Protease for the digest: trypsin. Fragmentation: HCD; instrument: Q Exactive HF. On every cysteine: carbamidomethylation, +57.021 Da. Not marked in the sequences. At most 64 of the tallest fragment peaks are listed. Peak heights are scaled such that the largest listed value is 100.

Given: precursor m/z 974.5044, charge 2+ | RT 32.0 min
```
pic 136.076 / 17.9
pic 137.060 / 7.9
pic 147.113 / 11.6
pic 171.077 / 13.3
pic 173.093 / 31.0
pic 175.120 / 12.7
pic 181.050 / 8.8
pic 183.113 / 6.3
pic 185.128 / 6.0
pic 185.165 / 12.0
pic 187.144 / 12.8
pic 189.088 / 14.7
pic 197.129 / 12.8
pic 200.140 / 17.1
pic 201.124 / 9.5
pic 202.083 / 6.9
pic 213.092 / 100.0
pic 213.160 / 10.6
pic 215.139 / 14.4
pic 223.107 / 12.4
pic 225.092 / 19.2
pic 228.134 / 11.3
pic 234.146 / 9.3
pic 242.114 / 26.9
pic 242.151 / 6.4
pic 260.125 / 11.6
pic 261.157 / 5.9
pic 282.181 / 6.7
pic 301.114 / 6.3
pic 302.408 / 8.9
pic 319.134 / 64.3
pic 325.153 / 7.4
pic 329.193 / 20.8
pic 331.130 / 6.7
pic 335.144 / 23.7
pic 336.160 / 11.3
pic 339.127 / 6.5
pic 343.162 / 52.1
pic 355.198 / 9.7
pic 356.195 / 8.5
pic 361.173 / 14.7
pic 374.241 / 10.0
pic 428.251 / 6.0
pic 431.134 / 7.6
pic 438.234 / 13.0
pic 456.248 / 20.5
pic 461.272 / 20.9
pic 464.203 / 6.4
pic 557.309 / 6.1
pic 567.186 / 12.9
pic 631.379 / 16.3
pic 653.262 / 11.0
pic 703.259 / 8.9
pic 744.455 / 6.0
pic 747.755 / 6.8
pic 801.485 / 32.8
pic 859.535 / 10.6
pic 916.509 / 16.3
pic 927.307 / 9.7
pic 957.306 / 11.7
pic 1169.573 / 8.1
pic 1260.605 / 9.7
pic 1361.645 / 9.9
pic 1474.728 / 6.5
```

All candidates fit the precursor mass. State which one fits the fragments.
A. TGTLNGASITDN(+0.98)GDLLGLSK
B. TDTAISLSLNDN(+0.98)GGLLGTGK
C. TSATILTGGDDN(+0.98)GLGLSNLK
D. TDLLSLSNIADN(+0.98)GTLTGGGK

C fits best. The counts of b and y ions that match are 3 for A, 1 for B, 13 for C and 2 for D.

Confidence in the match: 98%
Annotated peaks:
147.113: y1
374.241: y3
461.272: y4
631.379: y6
744.455: y7
801.485: y8
916.509: y9
1260.605: y13
1361.645: y14
1474.728: y15
189.088: b2
260.125: b3
361.173: b4
171.077: b2-H2O
242.114: b3-H2O
343.162: b4-H2O
456.248: b5-H2O
228.134: internal GLG
428.251: internal LSNL